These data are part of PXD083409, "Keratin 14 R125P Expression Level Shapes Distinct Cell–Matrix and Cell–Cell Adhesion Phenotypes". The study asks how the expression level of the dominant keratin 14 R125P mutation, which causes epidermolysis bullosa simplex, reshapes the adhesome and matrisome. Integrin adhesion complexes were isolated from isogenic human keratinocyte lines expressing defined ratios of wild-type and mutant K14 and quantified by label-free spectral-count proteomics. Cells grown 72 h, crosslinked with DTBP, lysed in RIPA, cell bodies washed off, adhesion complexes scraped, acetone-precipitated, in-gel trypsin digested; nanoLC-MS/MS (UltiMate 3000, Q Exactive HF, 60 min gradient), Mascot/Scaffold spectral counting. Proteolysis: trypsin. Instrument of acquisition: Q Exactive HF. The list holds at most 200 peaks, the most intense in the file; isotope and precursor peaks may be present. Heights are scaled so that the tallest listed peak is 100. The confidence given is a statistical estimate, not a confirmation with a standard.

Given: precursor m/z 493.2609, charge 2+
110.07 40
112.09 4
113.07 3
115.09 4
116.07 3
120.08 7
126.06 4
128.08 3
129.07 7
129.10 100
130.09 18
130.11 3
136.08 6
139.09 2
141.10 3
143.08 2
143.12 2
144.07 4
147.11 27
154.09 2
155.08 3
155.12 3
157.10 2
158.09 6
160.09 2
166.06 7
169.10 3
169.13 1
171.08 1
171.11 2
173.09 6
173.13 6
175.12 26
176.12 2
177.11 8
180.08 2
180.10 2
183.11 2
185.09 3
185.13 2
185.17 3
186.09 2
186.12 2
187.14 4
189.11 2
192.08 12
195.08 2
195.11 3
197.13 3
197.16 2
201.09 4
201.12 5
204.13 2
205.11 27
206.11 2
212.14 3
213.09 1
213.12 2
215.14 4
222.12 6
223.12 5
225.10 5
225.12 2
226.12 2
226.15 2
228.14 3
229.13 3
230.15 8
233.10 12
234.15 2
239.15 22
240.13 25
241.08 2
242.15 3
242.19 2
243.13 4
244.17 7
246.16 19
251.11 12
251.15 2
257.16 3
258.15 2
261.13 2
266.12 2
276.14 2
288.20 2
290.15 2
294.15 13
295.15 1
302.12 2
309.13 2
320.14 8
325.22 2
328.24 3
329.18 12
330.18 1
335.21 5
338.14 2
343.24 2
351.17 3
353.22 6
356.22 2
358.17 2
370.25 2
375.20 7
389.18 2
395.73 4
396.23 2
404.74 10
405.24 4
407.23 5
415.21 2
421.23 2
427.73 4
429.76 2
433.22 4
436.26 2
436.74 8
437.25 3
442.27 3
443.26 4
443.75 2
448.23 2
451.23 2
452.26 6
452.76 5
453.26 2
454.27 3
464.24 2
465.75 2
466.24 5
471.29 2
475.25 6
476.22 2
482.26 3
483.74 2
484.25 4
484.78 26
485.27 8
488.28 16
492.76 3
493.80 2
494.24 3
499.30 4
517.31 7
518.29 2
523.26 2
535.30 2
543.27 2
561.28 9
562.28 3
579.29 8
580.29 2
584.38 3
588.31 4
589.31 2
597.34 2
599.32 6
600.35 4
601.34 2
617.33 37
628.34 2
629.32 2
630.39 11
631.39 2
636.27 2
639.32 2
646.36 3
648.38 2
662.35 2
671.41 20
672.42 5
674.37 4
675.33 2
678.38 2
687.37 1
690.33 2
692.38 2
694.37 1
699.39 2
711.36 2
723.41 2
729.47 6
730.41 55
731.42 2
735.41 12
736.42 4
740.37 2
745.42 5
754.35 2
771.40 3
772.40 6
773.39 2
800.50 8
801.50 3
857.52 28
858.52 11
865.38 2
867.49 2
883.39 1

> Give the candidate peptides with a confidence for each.
- [+42.0106]-AHSIQIM[+15.9949]K (good, 90%)

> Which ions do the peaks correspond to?
  147.11 y(1)
  294.15 y(2)
  407.23 y(3)
  535.30 y(4)
  648.38 y(5)
  735.41 y(6)
  436.74 y(7)++
  251.11 b(2)
  338.14 b(3)
  451.23 b(4)
  226.12 b(4)++
  579.29 b(5)
  290.15 b(5)++
  692.38 b(6)
  129.10 y(1)-H2O
  130.09 y(1)-NH3
  230.15 y(2)-CH4SO
  276.14 y(2)-H2O
  584.38 y(5)-CH4SO
  671.41 y(6)-CH4SO
  404.74 y(7)-CH4SO++
  427.73 y(7)-H2O++
  233.10 b(2)-H2O
  320.14 b(3)-H2O
  433.22 b(4)-H2O
  561.28 b(5)-H2O
  674.37 b(6)-H2O
  223.12 a(2)
  329.18 internal SIQ
  389.18 internal QIM[+15.9949]
  442.27 internal SIQI
  466.24 internal HSIQ
  110.07 imm. H
  130.11 y(1)-H2O isotope
  295.15 y(2) isotope
  405.24 y(7)-CH4SO++ isotope
  562.28 b(5)-H2O isotope
  672.42 y(6)-CH4SO isotope
  736.42 y(6) isotope

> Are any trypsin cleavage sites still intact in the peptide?
No.

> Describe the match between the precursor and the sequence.
The theoretical value, m/z 493.2604, yields a relative error of +1.0 ppm.

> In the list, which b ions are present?
b2, b3, b4, b5 and b6.

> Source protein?
Large ribosomal subunit protein eL20 (RPL18A, Q02543), residues 121 to 128.